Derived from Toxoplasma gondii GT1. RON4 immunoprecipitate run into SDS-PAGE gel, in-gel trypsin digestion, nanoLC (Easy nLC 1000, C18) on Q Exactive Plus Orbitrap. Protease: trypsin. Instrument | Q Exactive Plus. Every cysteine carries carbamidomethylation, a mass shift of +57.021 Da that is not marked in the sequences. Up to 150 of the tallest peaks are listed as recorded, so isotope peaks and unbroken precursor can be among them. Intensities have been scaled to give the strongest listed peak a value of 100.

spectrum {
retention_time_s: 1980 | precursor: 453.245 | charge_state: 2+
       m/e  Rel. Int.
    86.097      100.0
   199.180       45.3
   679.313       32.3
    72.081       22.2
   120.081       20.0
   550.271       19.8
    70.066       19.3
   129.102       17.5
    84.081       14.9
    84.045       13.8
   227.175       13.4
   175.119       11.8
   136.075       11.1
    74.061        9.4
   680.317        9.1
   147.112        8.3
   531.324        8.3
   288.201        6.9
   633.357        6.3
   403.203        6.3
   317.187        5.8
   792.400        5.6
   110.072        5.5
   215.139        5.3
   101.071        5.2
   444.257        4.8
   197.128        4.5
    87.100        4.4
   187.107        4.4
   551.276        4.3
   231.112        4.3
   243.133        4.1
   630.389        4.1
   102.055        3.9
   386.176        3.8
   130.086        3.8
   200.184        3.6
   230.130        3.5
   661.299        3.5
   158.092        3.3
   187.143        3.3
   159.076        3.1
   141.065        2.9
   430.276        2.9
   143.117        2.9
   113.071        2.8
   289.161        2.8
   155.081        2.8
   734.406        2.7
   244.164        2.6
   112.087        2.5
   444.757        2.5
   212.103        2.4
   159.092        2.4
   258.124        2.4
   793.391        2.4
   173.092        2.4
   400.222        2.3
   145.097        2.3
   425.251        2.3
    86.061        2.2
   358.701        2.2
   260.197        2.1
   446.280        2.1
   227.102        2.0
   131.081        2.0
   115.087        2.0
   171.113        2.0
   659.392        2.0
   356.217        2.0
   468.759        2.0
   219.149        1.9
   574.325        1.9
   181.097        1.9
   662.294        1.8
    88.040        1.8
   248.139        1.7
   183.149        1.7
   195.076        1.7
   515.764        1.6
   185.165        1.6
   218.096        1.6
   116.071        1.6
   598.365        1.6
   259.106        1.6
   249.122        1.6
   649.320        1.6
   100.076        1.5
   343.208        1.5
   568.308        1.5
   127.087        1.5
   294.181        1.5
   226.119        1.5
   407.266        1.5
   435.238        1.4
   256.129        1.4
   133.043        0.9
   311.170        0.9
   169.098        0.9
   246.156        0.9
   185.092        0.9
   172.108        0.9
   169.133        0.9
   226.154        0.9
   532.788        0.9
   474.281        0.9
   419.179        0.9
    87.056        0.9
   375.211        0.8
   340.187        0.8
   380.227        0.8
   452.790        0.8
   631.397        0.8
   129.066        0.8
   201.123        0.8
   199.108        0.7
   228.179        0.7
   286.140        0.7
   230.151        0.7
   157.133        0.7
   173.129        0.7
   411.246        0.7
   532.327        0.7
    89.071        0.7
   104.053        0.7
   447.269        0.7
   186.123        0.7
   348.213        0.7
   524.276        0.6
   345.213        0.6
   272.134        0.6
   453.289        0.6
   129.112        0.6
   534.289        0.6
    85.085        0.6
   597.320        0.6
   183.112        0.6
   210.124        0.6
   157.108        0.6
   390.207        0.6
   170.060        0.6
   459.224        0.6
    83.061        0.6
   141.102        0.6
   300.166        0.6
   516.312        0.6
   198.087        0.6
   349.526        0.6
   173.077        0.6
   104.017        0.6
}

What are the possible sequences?
* LLEFNGGR: firm

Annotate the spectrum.
175.119 → y1+
289.161 → y3+
403.203 → y4+
550.271 → y5+
679.313 → y6+
792.400 → y7+
227.175 → b2+
356.217 → b3+
157.108 → y1-H2O+
158.092 → y1-NH3+
272.134 → y3-NH3+
386.176 → y4-NH3+
661.299 → y6-H2O+
199.180 → a2+
215.139 → internal LE-CO
243.133 → internal LE
84.045 → immonium E-H2O
86.097 → immonium L/I
87.056 → immonium N
102.055 → immonium E
112.087 → immonium R-NH3
120.081 → immonium F
129.112 → immonium R
87.100 → immonium L/I 13C
200.184 → a2+ 13C
228.179 → b2+ 13C
551.276 → y5+ 13C
680.317 → y6+ 13C

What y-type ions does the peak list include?
y1, y3, y4, y5, y6 and y7.

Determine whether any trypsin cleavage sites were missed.
It has none.